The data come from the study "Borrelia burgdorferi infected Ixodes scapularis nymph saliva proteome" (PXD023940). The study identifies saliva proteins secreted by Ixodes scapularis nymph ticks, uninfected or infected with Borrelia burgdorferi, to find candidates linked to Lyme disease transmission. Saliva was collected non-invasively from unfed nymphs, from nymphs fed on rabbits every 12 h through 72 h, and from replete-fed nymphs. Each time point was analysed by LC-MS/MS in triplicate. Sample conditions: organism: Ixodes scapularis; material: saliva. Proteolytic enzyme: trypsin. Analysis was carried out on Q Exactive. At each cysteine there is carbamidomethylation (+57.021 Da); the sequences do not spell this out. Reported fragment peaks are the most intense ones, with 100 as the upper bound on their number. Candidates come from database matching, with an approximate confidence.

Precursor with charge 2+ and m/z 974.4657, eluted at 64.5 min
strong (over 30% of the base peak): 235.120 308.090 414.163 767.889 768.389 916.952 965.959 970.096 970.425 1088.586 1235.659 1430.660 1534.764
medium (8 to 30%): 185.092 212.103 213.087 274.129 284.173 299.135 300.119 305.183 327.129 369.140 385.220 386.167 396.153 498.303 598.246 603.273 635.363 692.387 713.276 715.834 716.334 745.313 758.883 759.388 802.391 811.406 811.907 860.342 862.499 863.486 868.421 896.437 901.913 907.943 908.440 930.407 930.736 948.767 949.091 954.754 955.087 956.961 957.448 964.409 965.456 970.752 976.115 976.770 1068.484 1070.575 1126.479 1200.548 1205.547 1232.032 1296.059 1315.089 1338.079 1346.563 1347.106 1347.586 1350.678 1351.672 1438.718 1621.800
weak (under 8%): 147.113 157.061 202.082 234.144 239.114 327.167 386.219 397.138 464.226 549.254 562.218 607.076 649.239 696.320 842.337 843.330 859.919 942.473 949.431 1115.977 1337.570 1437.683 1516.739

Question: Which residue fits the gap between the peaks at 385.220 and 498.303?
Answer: Observed difference: 113.083. Matching residue: leucine or isoleucine (L/I). Residue mass: 113.084.

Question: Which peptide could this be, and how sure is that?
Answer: DPNSPSDFPEGLGHITHK (near certain, 99%)

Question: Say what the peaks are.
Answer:
y10: 1088.586
y17++: 916.952
y14: 1534.764
b4: 414.163
y11: 1235.659
precursor-NH3++: 965.959
y14++ M+1: 768.389
y14++: 767.889
y15++ M+1: 811.907
b8: 860.342
y15++: 811.406
precursor-H2O++: 965.456
b7: 713.276
y8: 862.499
b3: 327.129
y6: 692.387
y17-NH3++: 908.440
y3: 385.220
y16++: 868.421
y2: 284.173
b4-H2O: 396.153
y15: 1621.800
internal PN: 212.103
b2: 213.087
y10-H2O: 1070.575
b6: 598.246
a3: 299.135
a2: 185.092
y15-H2O++: 802.391
y12 M+1: 1351.672
a4: 386.167
y4: 498.303
y12: 1350.678
y17-H2O++: 907.943
internal PSD: 300.119
y14-H2O++ M+1: 759.388
y14-H2O++: 758.883
y5: 635.363
y14-H2O: 1516.739
internal NS: 202.082
y1: 147.113
b8-NH3: 843.330
b8-H2O: 842.337
b4-NH3: 397.138
internal TH: 239.114
y16-NH3++: 859.919

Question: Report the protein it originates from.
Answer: Putative lysosomal acid phosphatase (A0A4D5S8C1, Ixodes scapularis), residues 116 to 133 (shared; other genes: 1).